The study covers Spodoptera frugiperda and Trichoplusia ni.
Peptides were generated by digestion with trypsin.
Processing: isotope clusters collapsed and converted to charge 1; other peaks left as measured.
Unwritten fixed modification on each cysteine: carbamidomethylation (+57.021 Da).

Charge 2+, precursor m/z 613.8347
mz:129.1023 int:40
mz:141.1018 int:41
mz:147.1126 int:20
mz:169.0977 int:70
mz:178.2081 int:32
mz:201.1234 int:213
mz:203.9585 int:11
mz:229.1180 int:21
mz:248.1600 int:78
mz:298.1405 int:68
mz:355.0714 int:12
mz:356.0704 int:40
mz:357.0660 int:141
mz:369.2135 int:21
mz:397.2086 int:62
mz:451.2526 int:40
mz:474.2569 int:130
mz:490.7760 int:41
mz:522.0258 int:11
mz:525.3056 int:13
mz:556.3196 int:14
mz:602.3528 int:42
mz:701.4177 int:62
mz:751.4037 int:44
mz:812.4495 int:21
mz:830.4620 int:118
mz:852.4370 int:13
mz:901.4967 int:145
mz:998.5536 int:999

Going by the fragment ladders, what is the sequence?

Neutral mass 1225.655 Da (precursor m/z 613.8347, 2+).

y ladder, read from the C-terminal end, beginning with water plus a proton (19.018):
y1 147.1126: +128.0948 = K
y2 248.1600: +101.0474 = T
y4 474.2569: +226.0969 = possibly E + P (order not shown)
y5 602.3528: +128.0959 = K
y6 701.4177: +99.0649 = V
y7 830.4620: +129.0443 = E
y8 901.4967: +71.0347 = A
y9 998.5536: +97.0569 = P
Spacing between the final y ion and MH+: 228.11 = possibly D + L/I, or E + V, or M + P (order not shown)

b-ion ladder, read starting at the N-terminus, from a single proton (1.007):
b2 229.1180: +228.1107 = possibly D + L/I, or E + V, or M + P (order not shown)
b4 397.2086: +168.0906 = possibly A + P (order not shown)

Together the steps give <gap 228.1107>PAEVK<gap 226.0969>TK, with each open stretch written as its mass.

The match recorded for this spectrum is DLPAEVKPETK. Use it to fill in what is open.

228.1107 = DL (calculated 228.111)
226.0969 = PE (calculated 226.095)
Its calculated mass is 1225.655 Da, and the precursor gives 1225.655.

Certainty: 99%
Peaks accounted for: 129.1023 is y1-18, 141.1018 is int. PA-28, 147.1126 is y1, 169.0977 is int. PA, 201.1234 is a2, 229.1180 is b2, 248.1600 is y2, 298.1405 is int. PAE, 369.2135 is a4, 397.2086 is b4, 451.2526 is y8(2+), 474.2569 is y4, 490.7760 is y9-18(2+), 525.3056 is int. PAEVK, 556.3196 is y10(2+), 602.3528 is y5, 701.4177 is y6, 812.4495 is y7-18, 830.4620 is y7, 901.4967 is y8, 998.5536 is y9